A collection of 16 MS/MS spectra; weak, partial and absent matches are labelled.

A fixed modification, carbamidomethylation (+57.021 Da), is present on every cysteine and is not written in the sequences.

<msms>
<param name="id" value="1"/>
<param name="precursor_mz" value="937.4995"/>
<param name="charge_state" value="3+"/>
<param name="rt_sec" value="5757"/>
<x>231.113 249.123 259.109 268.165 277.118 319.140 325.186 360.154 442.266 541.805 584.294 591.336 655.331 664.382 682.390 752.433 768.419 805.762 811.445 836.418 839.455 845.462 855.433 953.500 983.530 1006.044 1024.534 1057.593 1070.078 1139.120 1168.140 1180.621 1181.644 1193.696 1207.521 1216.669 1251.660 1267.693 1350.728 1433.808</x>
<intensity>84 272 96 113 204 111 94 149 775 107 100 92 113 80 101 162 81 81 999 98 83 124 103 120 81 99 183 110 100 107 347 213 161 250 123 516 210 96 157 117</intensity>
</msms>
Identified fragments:
319.140	y2 +YH
584.294	y4 +HK
655.331	y5 +A
768.419	y6 +L
839.455	y7 +A
953.500	y8 +N
1024.534	y9 +A
1180.621	y11 +GV
1251.660	y12 +A
1350.728	y13 +V
1006.044	y19 2+
1070.078	y20 2+ +Q
1168.140	y22 2+ +PV
1216.669	y23 2+ +P
811.445	y23 3+
277.118	b2 +EF
259.109	b2-H2O
360.154	b3-H2O
249.123	a2
325.186	PVQ internal
Leading candidate: EFTPPVQAAYQKVVAGVANALAHKYH at M+1, probability 0.90
Backbone bonds with an ion: 15 of 25

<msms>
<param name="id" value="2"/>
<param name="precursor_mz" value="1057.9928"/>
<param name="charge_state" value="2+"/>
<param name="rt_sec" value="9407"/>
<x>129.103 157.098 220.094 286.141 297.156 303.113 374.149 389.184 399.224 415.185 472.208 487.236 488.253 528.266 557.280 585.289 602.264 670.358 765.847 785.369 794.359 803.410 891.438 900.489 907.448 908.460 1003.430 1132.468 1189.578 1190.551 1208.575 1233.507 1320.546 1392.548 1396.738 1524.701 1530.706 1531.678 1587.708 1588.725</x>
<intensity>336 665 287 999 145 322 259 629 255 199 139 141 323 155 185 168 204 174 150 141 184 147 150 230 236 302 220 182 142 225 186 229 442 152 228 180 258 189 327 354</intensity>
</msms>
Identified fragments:
303.113	y2 +HM(+15.99)
374.149	y3 +A
487.236	y4 +I
602.264	y5 +D
1003.430	y8 +TNW
1132.468	y9 +E
1233.507	y10 +T
1320.546	y11 +S
1530.706	y13 +PL
765.847	y13 2+
1587.708	y14 +G
794.359	y14 2+
157.098	b2 +GV
286.141	b3 +E
399.224	b4 +I
528.266	b5 +E
585.289	b6 +G
785.369	y14-H2O 2+
129.103	a2
Leading candidate: GVEIEGPLSTETNWDIAHM(+15.99), probability 0.99
Backbone bonds with an ion: 13 of 18

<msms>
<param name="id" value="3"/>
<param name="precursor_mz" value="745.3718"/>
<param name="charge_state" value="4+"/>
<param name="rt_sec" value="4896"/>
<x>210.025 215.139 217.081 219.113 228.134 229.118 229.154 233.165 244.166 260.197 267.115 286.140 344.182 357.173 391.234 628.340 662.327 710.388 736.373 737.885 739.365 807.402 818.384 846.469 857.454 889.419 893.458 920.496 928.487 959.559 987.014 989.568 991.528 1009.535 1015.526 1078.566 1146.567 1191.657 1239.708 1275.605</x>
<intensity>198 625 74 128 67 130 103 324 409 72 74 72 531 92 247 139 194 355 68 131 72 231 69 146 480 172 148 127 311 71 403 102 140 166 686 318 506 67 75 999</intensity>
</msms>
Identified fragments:
244.166	y2 +PK
391.234	y3 +F
710.388	y6 +GYV
857.454	y7 +F
928.487	y8 +A
1015.526	y9 +S
1146.567	y10 +M
1275.605	y11 +E
736.373	y13-H2O 2+
215.139	TI internal
219.113	AF internal
229.118	VE internal
344.182	TIE internal
Leading candidate: GYTVPVVN(+0.98)VEVSPFTIEMSAFGYVFPK, probability 0.75; or GYTVPVVNVEVSPFTIEMSAFGYVFPK at M+1, probability 0.15
Deamidation and a 13C precursor both add about 1 Da.

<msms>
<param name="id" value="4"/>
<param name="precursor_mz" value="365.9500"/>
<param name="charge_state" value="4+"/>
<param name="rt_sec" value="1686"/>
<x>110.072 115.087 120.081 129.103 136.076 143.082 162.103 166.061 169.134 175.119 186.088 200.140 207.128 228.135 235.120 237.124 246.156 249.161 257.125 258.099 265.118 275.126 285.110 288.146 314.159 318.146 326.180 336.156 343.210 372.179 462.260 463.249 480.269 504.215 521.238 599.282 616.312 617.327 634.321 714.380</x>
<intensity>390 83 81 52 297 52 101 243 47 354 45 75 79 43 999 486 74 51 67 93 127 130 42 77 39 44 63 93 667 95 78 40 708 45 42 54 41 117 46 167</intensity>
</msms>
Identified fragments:
175.119	y1 +R
246.156	y2 +A
343.210	y3 +P
480.269	y4 +H
617.327	y5 +H
714.380	y6 +P
265.118	b2 +TY
336.156	b3 +A
521.238	b5 +AN
634.321	b6 +I
326.180	y3-NH3
462.260	y8-NH3 2+
318.146	b3-H2O
504.215	b5-NH3
616.312	b6-H2O
237.124	a2
115.087	AA-CO internal
143.082	AA internal
186.088	AN internal
200.140	NI-CO internal
228.135	NI internal
235.120	PH internal
257.125	AAN internal
275.126	HH internal
372.179	PHH internal
110.072	imm. H
136.076	imm. Y
Leading candidate: TYAANILPHHPAR, probability 0.99
Backbone bonds with an ion: 10 of 12

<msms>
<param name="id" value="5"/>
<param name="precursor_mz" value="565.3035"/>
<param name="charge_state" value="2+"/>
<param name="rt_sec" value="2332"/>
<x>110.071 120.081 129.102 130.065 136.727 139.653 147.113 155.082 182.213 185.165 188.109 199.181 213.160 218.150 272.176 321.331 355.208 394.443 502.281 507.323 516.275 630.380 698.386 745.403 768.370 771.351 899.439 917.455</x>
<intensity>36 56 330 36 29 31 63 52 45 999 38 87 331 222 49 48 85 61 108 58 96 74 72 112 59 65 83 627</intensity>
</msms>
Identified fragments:
147.113	y1 +K
218.150	y2 +A
355.208	y3 +H
502.281	y4 +F
630.380	y5 +K
745.403	y6 +D
917.455	y8 +GD
213.160	b2 +VL
129.102	y1-H2O
899.439	y8-H2O
185.165	a2
110.071	imm. H
120.081	imm. F
Leading candidate: VLGDDKFHAK, probability 0.99
Backbone bonds with an ion: 7 of 9

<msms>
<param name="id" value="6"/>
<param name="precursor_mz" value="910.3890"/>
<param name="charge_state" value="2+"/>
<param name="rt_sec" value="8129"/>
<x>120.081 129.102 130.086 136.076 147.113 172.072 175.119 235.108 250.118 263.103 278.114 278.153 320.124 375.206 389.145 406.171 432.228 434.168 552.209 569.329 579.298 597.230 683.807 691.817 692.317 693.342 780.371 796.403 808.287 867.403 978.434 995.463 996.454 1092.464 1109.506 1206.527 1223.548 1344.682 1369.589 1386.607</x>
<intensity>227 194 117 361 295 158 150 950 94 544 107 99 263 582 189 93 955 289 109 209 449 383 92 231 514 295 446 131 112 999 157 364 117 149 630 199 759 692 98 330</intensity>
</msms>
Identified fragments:
147.113	y1 +K
278.153	y2 +M
375.206	y3 +P
432.228	y4 +G
579.298	y5 +F
693.342	y6 +N
780.371	y7 +S
867.403	y8 +S
995.463	y9 +Q
1109.506	y10 +N
1223.548	y11 +N
1386.607	y12 +Y
263.103	b2 +DF
320.124	b3 +G
434.168	b4 +N
597.230	b5 +Y
129.102	y1-H2O
130.086	y1-NH3
978.434	y9-NH3
1206.527	y11-NH3
1369.589	y12-NH3
808.287	b7-NH3
235.108	a2
406.171	a4
172.072	GN internal
250.118	NY-CO internal
278.114	NY internal
120.081	imm. F
136.076	imm. Y
Leading candidate: DFGNYNNQSSNFGPMK, probability 0.99
Backbone bonds with an ion: 14 of 15

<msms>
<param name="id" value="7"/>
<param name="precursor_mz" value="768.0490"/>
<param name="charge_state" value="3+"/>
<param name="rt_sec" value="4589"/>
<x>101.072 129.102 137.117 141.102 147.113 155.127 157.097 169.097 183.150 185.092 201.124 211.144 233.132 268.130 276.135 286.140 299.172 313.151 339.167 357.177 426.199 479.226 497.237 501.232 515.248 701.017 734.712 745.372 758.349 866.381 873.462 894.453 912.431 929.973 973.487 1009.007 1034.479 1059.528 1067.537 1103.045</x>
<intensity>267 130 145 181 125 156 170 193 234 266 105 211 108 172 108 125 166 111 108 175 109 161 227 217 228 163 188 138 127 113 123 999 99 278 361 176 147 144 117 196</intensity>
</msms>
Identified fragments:
147.113	y1 +K
479.226	y4 +SNM
894.453	y18 2+
929.973	y19 2+ +A
973.487	y20 2+ +S
1009.007	y21 2+ +A
1059.528	y22 2+ +T
1103.045	y23 2+ +S
185.092	b2 +PS
286.140	b3 +T
357.177	b4 +A
515.248	b6 +SA
129.102	y1-H2O
268.130	b3-H2O
339.167	b4-H2O
426.199	b5-H2O
497.237	b6-H2O
157.097	a2
141.102	AP-CO internal
169.097	AP internal
183.150	PL-CO internal
201.124	LS internal
211.144	PL internal
Leading candidate: PSTASAPAAVNSSASADKPLSNMK, probability 0.90
Backbone bonds with an ion: 8 of 23

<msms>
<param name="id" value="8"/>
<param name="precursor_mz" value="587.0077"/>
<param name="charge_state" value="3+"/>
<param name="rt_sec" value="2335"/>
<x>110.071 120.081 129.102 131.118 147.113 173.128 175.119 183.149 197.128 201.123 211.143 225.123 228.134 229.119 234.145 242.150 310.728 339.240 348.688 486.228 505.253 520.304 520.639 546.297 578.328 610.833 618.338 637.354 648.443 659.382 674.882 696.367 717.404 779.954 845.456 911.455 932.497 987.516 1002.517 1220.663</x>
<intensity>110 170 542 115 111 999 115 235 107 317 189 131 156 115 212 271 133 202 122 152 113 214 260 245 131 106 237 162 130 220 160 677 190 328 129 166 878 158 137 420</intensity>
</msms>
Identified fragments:
147.113	y1 +K
234.145	y2 +S
486.228	y4 +HD
696.367	y6 +PI
348.688	y6 2+
911.455	y8 +SQ
1220.663	y11 +PVI
610.833	y11 2+
674.882	y12 2+ +K
779.954	y14 2+ +PL
520.304	y14 3+
201.123	b2 +SL
129.102	y1-H2O
173.128	a2
183.149	LP-CO internal
197.128	PV internal
211.143	LP internal
339.240	PLK internal
648.443	PLKPVI internal
110.071	imm. H
520.639	y14 3+ M+1
Leading candidate: SLPLKPVISQPIHDSK, probability 0.99
Backbone bonds with an ion: 8 of 15

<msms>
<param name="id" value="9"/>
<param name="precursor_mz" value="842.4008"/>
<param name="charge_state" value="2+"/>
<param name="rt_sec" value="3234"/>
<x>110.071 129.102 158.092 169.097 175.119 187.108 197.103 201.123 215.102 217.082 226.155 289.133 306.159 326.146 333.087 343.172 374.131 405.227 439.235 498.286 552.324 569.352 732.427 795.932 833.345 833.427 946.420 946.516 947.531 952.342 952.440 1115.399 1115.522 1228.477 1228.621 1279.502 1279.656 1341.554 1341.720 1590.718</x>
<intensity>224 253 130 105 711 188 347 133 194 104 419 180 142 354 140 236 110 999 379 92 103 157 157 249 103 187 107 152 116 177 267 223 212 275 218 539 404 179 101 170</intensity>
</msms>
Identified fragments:
175.119	y1 +R
306.159	y2 +M
405.227	y3 +V
158.092	y1-NH3
289.133	y2-NH3
333.087	CGD internal
Leading candidate: (+42.01)-DGKILYSQCGDVMR, probability 0.45

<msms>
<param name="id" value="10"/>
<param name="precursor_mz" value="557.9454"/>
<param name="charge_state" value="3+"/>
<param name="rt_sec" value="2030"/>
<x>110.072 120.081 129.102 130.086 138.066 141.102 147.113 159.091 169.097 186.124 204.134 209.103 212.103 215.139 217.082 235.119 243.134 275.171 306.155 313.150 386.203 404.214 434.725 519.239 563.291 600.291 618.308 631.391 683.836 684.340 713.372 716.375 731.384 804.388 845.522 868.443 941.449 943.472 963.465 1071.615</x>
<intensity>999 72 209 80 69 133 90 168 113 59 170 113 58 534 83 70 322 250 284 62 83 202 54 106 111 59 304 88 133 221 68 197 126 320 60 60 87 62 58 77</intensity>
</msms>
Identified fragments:
147.113	y1 +K
204.134	y2 +G
275.171	y3 +A
404.214	y4 +E
519.239	y5 +D
804.388	y7 +WV
941.449	y8 +H
683.836	y12 2+
169.097	b2 +PA
306.155	b3 +H
731.384	b7
868.443	b8 +H
434.725	b8 2+
129.102	y1-H2O
130.086	y1-NH3
186.124	y2-H2O
386.203	y4-H2O
600.291	b6-H2O
713.372	b7-H2O
141.102	a2
209.103	AH internal
212.103	PN internal
215.139	TL internal
235.119	HP internal
313.150	PNT internal
563.291	PNTLH internal
110.072	imm. H
159.091	imm. W
684.340	y12 2+ M+1
Leading candidate: PAHPNTLHWVDEAGK, probability 0.99
Backbone bonds with an ion: 9 of 14

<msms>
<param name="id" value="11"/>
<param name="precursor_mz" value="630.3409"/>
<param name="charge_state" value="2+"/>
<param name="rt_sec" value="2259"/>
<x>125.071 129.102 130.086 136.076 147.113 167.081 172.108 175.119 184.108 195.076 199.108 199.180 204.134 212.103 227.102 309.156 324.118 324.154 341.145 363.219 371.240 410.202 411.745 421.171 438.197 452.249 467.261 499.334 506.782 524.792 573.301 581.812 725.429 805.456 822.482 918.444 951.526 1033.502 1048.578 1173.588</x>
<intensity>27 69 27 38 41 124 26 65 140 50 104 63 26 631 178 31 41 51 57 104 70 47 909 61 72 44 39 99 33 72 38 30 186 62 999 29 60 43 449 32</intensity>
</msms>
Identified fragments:
175.119	y1 +R
371.240	y3 +PV
499.334	y4 +K
725.429	y6 +PE
363.219	y6 2+
822.482	y7 +P
411.745	y7 2+
951.526	y8 +E
1048.578	y9 +P
524.792	y9 2+
581.812	y10 2+ +N
212.103	b2 +PN
309.156	b3 +P
438.197	b4 +E
805.456	y7-NH3
467.261	y8-H2O 2+
573.301	y10-NH3 2+
195.076	b2-NH3
421.171	b4-NH3
184.108	a2
410.202	a4
199.108	PE-CO internal
227.102	PE internal
324.154	PEP internal
341.145	NPE internal
452.249	PPEK internal
Leading candidate: PNPEPPEKPVR, probability 0.99
Backbone bonds with an ion: 8 of 10

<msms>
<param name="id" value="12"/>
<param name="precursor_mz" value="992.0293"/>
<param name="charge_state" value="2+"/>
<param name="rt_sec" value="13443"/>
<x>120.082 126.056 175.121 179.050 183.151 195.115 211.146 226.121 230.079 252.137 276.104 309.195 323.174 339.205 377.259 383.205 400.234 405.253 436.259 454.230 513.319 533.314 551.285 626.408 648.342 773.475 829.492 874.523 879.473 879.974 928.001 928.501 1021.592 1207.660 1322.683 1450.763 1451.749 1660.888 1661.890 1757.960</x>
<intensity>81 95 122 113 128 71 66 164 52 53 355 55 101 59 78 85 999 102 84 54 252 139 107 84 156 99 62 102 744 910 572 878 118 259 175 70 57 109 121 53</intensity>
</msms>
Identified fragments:
175.121	y1 +R
400.234	y4 +PAG
513.319	y5 +L
626.408	y6 +L
773.475	y7 +F
874.523	y8 +T
1021.592	y9 +F
1207.660	y11 +GE
1322.683	y12 +D
1660.888	y15 +PIQ
879.473	y16 2+ +P
928.001	y17 2+ +P
226.121	b3 +AGP
323.174	b4 +P
533.314	b6 +PI
383.205	y4-NH3
183.151	PI-CO internal
195.115	PP internal
211.146	PI internal
252.137	GPP internal
339.205	PIQ internal
405.253	PPPI internal
436.259	PPIQ internal
551.285	PPIQD internal
648.342	PPPIQD internal
120.082	imm. F
879.974	y16 2+ M+1
928.501	y17 2+ M+1
1661.890	y15 M+1
Leading candidate: AGPPPIQDGEFTFLLPAGR, probability 0.99
Backbone bonds with an ion: 13 of 18

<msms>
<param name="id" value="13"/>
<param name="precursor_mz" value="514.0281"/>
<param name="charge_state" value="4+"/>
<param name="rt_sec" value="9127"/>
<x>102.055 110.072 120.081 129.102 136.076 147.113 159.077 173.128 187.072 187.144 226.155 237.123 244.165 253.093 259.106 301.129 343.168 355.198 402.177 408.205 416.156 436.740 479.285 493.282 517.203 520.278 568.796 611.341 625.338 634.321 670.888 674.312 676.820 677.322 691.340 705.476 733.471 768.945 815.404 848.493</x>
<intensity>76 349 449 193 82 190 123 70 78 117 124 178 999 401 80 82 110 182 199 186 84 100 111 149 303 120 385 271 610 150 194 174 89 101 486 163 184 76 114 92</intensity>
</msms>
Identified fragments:
147.113	y1 +K
244.165	y2 +P
520.278	y4 +FE
634.321	y5 +N
691.340	y6 +G
670.888	y12 2+
768.945	y14 2+ +PV
402.177	b3 +TYH
517.203	b4 +D
259.106	b4 2+
568.796	b10 2+
625.338	b11 2+ +I
129.102	y1-H2O
226.155	y2-H2O
355.198	y3-H2O
674.312	y6-NH3
237.123	a2
253.093	HD internal
301.129	YH internal
416.156	YHD internal
102.055	imm. E
110.072	imm. H
120.081	imm. F
136.076	imm. Y
Leading candidate: TYHDPVLRPGILGNFEPK, probability 0.99
Backbone bonds with an ion: 10 of 17

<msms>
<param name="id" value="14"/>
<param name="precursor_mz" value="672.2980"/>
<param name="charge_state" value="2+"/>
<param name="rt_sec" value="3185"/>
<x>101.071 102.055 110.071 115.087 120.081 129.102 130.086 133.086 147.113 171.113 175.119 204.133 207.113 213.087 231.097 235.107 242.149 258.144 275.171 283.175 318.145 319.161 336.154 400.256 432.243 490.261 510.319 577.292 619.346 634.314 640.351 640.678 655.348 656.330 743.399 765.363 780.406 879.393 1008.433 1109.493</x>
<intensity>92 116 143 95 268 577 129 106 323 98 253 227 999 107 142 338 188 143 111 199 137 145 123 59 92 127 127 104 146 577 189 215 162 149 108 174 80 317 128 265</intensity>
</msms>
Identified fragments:
147.113	y1 +K
275.171	y2 +Q
490.261	y4 +SQ
577.292	y5 +S
634.314	y6 +G
879.393	y8 +NM
1008.433	y9 +E
1109.493	y10 +T
235.107	b2 +SF
336.154	b3 +T
129.102	y1-H2O
130.086	y1-NH3
258.144	y2-NH3
318.145	b3-H2O
207.113	a2
213.087	TE-H2O internal
231.097	TE internal
101.071	imm. Q
102.055	imm. E
120.081	imm. F
Leading candidate: SFTENMGSSQQK, probability 0.99
Backbone bonds with an ion: 8 of 11

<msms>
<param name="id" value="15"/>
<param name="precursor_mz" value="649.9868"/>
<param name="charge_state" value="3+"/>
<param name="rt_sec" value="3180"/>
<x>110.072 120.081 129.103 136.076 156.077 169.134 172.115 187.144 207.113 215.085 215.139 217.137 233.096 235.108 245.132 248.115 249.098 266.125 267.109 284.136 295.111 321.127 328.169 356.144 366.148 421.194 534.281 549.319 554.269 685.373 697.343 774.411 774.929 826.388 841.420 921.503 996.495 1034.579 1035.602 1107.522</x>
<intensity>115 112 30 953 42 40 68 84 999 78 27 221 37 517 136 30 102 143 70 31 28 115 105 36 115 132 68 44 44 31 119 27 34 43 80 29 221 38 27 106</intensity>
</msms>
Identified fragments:
156.077	y1 +H
284.136	y2 +Q
421.194	y3 +H
534.281	y4 +L
697.343	y5 +Y
826.388	y6 +E
996.495	y8 +GL
235.108	b2 +AY
366.148	b3 +M
266.125	y2-H2O
267.109	y2-NH3
1107.522	y9-NH3
554.269	y9-NH3 2+
207.113	a2
187.144	TL-CO internal
215.085	MT-H2O internal
215.139	TL internal
217.137	ML-CO internal
233.096	MT internal
245.132	ML internal
295.111	YM internal
110.072	imm. H
136.076	imm. Y
Leading candidate: AYMLMTLQGLEYLHQH, probability 0.99
Backbone bonds with an ion: 9 of 15

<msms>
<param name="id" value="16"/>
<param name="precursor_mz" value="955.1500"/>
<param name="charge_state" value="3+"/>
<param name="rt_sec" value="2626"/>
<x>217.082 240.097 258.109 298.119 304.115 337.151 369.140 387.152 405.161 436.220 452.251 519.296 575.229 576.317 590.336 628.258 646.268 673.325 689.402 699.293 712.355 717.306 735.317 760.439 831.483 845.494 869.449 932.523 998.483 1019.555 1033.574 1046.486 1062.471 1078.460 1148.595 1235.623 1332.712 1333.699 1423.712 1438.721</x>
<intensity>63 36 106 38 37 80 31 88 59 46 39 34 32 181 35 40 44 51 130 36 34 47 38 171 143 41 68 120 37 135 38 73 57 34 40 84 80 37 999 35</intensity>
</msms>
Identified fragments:
519.296	y4
576.317	y5 +G
689.402	y6 +L
760.439	y7 +A
831.483	y8 +A
932.523	y9 +T
1019.555	y10 +S
1148.595	y11 +E
1235.623	y12 +S
1423.712	y14 +ST
712.355	y14 2+
217.082	SE internal
304.115	SES internal
405.161	STSE internal
Leading candidate: (+43.01)-KGPSVFPLAPCSRSTSESTAALGCLVK, probability 0.90
Backbone bonds with an ion: 10 of 26

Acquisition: The sample derives from Homo sapiens. Fragmentation used: HCD.